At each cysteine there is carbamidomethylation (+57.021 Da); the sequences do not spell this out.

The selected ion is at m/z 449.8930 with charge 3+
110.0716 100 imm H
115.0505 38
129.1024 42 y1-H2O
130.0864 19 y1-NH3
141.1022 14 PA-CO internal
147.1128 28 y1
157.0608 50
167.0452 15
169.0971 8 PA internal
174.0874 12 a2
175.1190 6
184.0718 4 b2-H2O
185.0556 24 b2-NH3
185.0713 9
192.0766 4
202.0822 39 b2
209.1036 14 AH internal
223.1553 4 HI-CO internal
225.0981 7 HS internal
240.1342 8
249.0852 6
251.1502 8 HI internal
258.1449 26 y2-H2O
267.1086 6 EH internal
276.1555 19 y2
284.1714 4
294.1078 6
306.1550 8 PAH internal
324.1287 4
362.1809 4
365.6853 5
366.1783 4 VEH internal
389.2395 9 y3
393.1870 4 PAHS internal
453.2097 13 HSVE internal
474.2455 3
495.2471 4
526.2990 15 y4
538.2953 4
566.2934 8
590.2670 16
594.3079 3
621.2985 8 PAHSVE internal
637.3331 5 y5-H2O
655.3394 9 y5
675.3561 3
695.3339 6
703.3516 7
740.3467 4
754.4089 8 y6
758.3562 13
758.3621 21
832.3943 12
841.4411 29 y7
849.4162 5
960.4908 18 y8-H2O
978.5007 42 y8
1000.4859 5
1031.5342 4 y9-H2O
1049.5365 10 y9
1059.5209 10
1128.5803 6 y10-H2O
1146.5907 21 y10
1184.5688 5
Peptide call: SNPAHSVEHIEK - firm, 99%
Elemental formula: C57H90N18O20; Monoisotopic mass: 1346.6579 Da; Mass error: -0.5 ppm; Cleavages seen: 10 of 11; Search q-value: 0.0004; Peptide ends: one end was not made by the enzyme; Residues whose order the peaks leave open: S1-N2

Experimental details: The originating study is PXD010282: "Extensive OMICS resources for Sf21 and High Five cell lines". Species listed for the study: Spodoptera frugiperda and Trichoplusia ni. Conditions of this sample: strain: Sf21; material: cells; extract: tryptic peptides, high pH reversed-phase prefractionated; method: MaxQuant Andromeda peak list, HCD FTMS. Peptides were generated by digestion with trypsin. The software merged each recognised isotope cluster into one peak at charge 1.